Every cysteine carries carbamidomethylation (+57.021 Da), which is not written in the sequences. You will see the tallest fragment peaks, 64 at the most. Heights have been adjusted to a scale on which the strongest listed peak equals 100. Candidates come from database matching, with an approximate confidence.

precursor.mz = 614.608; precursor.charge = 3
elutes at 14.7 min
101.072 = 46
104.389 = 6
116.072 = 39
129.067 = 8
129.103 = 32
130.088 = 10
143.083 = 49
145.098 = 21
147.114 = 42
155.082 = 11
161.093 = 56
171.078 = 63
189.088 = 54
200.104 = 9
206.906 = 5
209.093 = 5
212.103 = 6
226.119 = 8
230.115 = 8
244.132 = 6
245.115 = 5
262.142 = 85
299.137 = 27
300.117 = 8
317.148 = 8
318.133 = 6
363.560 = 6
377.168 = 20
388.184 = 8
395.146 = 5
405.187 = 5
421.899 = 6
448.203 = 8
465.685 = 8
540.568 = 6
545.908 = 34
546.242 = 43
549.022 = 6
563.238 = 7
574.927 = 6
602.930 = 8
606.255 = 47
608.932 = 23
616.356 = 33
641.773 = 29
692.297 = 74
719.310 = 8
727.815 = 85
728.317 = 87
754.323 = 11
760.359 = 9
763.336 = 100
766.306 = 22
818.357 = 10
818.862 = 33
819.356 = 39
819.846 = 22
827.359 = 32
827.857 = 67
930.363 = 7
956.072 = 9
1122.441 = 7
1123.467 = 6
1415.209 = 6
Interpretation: STQAATASSRN(+0.98)SCAADDK (firm)
PTMs: deamidation on N11
Bonds covered: 11 of 17
Protein: Glycine amidinotransferase, mitochondrial (GATM, P50440)
Organism: Homo sapiens
Neutral mass: 1840.802 Da
What each peak is:
101.072,immonium Q
129.103,y1-H2O
130.088,y1-NH3
143.083,internal AA
147.114,y1
161.093,a2
171.078,b2-H2O
189.088,b2
200.104,internal QA
212.103,internal TQ-H2O
230.115,internal TQ
244.132,y2-H2O
245.115,y2-NH3
262.142,y2
299.137,b3-H2O
300.117,b3-NH3
317.148,b3
377.168,y3
388.184,b4
448.203,y4
606.255,y11^2
608.932,precursor-NH3^3
641.773,y12^2
692.297,y13^2
719.310,y14-NH3^2
727.815,y14^2
728.317,y14^2 iso1
754.323,y15-H2O^2
763.336,y15^2
766.306,y7
818.357,y16-H2O^2
827.359,y16^2

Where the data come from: Taxonomy: Homo sapiens. MS2 fragmentation method: HCD.